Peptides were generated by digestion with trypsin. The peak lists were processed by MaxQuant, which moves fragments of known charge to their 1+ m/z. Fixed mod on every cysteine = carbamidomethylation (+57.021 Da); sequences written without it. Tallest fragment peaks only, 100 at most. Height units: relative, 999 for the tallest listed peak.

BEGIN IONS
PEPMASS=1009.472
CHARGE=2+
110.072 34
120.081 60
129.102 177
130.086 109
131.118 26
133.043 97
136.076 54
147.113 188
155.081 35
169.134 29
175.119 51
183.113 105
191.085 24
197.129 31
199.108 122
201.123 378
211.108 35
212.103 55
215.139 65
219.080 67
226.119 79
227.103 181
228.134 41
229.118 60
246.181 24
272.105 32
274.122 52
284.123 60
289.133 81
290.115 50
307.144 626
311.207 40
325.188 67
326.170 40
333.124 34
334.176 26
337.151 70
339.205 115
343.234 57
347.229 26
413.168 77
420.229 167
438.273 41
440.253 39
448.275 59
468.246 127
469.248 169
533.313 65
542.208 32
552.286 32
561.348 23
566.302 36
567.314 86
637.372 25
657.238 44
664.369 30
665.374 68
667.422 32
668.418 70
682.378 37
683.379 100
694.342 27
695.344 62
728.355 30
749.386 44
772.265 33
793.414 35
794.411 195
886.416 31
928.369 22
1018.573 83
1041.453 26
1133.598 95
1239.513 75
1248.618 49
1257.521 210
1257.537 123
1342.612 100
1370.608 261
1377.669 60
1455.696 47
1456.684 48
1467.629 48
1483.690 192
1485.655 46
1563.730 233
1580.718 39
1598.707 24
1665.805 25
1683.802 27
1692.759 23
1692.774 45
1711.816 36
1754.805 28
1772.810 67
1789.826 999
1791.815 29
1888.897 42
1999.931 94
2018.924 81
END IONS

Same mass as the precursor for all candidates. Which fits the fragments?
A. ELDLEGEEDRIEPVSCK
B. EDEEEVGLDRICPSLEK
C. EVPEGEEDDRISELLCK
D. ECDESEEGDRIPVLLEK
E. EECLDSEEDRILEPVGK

Best fit: C
Matching b and y ions: 5 for A, 2 for B, 17 for C, 2 for D and 2 for E.

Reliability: confident
Fragment ions:
147.11  y1 +K
307.14  y2 +C
420.23  y3 +L
533.31  y4 +L
749.39  y6 +SE
1018.57  y8 +RI
1133.60  y9 +D
1248.62  y10 +D
1377.67  y11 +E
1563.73  y13 +GE
1692.77  y14 +E
1789.83  y15 +P
1888.90  y16 +V
229.12  b2 +EV
326.17  b3 +P
1598.71  b14
1711.82  b15 +L
129.10  y1-H2O
130.09  y1-NH3
289.13  y2-H2O
290.12  y2-NH3
1772.81  y15-NH3
886.42  y15-H2O²⁺
211.11  b2-H2O
1467.63  b13-H2O
1580.72  b14-H2O
201.12  a2
1683.80  a15
169.13  internal VP-CO
197.13  internal VP
199.11  internal PE-CO
227.10  internal PE
274.12  internal LC
284.12  internal PEG
413.17  internal PEGE
542.21  internal PEGEE
657.24  internal PEGEED
133.04  Imm-C(cam)